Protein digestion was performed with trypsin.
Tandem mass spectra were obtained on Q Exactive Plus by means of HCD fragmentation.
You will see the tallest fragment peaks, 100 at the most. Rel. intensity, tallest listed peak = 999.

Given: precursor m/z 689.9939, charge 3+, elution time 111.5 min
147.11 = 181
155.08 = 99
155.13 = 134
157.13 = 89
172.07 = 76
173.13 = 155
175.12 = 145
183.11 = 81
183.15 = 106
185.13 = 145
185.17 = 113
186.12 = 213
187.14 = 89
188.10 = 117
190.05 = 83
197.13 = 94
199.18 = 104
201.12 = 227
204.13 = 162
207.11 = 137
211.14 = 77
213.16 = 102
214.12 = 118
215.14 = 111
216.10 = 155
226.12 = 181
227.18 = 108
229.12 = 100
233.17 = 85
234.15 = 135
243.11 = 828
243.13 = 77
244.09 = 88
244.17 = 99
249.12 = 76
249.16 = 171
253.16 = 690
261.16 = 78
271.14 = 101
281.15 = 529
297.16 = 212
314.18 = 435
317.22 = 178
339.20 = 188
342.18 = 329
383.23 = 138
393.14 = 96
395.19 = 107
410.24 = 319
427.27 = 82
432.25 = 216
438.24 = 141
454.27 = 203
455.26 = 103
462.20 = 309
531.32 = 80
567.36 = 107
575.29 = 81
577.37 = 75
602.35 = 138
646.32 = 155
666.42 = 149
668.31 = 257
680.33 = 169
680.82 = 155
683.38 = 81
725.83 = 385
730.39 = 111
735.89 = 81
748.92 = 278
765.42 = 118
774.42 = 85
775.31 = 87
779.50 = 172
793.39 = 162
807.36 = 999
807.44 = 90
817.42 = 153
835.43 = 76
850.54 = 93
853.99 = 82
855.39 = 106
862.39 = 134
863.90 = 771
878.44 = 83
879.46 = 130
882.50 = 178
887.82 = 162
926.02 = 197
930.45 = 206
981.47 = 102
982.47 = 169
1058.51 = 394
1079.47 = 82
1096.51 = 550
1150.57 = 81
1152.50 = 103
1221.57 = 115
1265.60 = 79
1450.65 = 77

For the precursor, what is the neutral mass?
2066.960 Da, where the mass equals 3 times (m/z − 1.00728).

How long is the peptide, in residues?
Its length is 18 residues.

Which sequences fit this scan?
AGNVLYDNYGAHFAIC(nem)SK
Certainty: 0.99

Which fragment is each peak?
y13²⁺ (807.36), b3 (243.11), y14²⁺ (863.90), a4 (314.18), y9 (1058.51), y12²⁺ (725.83), b4 (342.18), y3 (462.20), y11²⁺ (668.31), y7 (930.45), y1 (147.11), y6 (793.39), y5 (646.32), b5-NH3 (438.24), y2 (234.15), y10 (1221.57), y14-NH3²⁺ (855.39), b5 (455.26), int. GNV (271.14), int. YDN (393.14), a5 (427.27), y4 (575.29), y12 (1450.65)

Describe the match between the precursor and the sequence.
The calculated m/z equals 689.9913; accordingly, the error equals +3.8 ppm.

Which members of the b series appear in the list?
b3, b4 and b5.

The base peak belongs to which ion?
m/z: 807.36 | Ion: y13²⁺ | Description: the last 13 residues (YDNYGAHFAICSK), charge 2+

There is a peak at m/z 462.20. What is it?
Peak m/z 462.20 -> y3: the last 3 residues (CSK), charge 1+.